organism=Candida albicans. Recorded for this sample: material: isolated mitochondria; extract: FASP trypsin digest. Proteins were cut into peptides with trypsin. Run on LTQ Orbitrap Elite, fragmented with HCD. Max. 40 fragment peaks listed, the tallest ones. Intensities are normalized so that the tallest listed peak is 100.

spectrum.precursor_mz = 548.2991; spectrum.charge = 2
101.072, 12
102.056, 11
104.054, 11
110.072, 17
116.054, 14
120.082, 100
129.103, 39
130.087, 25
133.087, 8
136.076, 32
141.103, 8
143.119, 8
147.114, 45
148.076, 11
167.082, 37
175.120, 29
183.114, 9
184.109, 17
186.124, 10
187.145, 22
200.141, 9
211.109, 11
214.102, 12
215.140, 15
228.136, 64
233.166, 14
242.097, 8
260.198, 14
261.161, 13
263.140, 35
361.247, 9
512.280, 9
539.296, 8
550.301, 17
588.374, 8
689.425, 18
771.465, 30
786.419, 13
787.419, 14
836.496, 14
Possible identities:
1) QMFTNLTIK [99%]
Formula: C49H82N12O14S
Cleavages seen: 6 of 8
Neutral mass: 1094.584 Da
Order not shown by the fragments: Q1-M2, N5-L6
Identified fragments:
m/z 120.082: imm(F)
m/z 147.114: y1
m/z 129.103: y1-18
m/z 130.087: y1-17
m/z 689.425: y6
m/z 260.198: y2
m/z 836.496: y7
m/z 101.072: a1
m/z 104.054: imm(M)
m/z 361.247: y3
m/z 588.374: y5
m/z 242.097: b2-18
m/z 539.296: prec-18^2